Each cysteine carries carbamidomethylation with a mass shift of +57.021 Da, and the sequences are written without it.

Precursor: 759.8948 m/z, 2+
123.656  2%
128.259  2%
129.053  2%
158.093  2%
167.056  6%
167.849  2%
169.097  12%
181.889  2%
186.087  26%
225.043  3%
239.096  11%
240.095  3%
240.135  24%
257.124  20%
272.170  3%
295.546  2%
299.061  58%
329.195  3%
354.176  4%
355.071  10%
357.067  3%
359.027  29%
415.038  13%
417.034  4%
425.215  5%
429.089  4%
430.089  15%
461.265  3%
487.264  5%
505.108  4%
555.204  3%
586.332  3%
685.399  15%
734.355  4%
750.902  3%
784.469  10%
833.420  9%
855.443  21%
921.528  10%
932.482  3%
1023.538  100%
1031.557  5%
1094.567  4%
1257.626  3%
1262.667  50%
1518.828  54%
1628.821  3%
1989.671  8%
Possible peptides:
1. [+43.0058]-AAAPAAPAPTAAWGPR [high]
Backbone bonds with an ion: 8 of 15; Precursor neutral mass: 1517.775 Da; Stretches of unproven order: A1-A2, P7-A8, P9-W13, P15-R16
Fragment ions: 158.093 [a2], 169.097 [internal AP], 186.087 [b2], 240.135 [internal AAP], 257.124 [b3], 272.170 [y2], 329.195 [y3], 354.176 [b4], 425.215 [b5], 750.902 [parent-H2O²⁺], 855.443 [y8], 1023.538 [y10], 1094.567 [y11], 1262.667 [y13]

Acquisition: The study's record names Spodoptera frugiperda and Trichoplusia ni. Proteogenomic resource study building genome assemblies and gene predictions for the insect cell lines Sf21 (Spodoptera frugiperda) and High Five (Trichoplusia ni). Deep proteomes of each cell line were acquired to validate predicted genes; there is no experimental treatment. Sample details: strain: High Five; material: cells; extract: tryptic peptides, high pH reversed-phase prefractionated; method: MaxQuant Andromeda peak list, HCD FTMS. Proteins were proteolysed with trypsin. Multiply charged fragments may be listed at their singly charged m/z, since the data were charge-deconvoluted.